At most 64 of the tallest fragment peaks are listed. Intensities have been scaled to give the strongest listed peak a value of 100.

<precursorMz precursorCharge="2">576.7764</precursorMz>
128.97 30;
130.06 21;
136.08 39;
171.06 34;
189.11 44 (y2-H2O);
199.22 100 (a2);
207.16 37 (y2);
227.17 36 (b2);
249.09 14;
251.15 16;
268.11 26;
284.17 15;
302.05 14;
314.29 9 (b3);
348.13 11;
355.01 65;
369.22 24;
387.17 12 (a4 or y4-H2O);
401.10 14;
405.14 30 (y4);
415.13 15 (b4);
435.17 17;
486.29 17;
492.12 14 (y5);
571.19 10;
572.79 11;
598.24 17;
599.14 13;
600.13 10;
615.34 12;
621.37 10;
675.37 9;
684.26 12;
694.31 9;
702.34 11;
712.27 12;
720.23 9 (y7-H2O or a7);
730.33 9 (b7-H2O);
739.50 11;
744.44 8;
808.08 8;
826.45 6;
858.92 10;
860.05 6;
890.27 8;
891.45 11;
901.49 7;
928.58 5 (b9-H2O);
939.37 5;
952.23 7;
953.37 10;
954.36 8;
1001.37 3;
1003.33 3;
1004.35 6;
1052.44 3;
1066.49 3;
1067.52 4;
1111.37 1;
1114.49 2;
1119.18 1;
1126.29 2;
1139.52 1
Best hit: ILSTMDSPTST (99%)
Modifications: none
Molecular formula: C47H81N11O20S
Calculated monoisotopic mass: 1151.5380 Da
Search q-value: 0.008
Order not fixed by the main ion series: M5-D6, P8-T9, S10-T11

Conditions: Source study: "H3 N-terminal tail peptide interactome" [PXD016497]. The analysed material came from Xenopus laevis. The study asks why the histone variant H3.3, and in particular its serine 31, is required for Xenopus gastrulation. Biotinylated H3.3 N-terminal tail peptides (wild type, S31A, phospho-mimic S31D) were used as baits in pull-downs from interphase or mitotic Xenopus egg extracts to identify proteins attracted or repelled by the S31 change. Sample details: material: egg extract; extract: biotinylated H3.3 N-terminal tail peptide pull-down, streptavidin beads. Enzymatic digestion was performed using trypsin. Instrument = Orbitrap Fusion; fragmentation = HCD. Fragment masses are of low resolution, good to about 0.5 m/z.